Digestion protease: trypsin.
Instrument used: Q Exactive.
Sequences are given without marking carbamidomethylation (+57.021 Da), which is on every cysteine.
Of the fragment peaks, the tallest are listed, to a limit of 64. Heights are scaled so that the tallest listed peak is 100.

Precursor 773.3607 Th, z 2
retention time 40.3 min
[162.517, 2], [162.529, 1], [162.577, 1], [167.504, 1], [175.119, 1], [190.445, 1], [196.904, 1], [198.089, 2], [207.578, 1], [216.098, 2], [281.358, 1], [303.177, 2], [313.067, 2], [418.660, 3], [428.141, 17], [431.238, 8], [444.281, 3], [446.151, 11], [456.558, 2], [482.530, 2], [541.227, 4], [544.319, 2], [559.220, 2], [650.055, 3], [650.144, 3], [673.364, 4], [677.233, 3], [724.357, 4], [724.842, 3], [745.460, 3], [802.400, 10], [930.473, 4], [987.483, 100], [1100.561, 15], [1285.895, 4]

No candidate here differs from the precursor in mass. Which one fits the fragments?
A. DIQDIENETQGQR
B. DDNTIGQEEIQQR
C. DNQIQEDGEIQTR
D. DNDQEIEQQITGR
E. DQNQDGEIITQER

B, i.e. DDNTIGQEEIQQR.

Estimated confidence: 99%
Fragment matches: 175.12 = y1; 216.10 = NT internal; 303.18 = y2; 428.14 = b4-H2O; 431.24 = y3; 446.15 = b4; 541.23 = b5-H2O; 544.32 = y4; 673.36 = y5; 802.40 = y6; 930.47 = y7; 987.48 = y8; 1100.56 = y9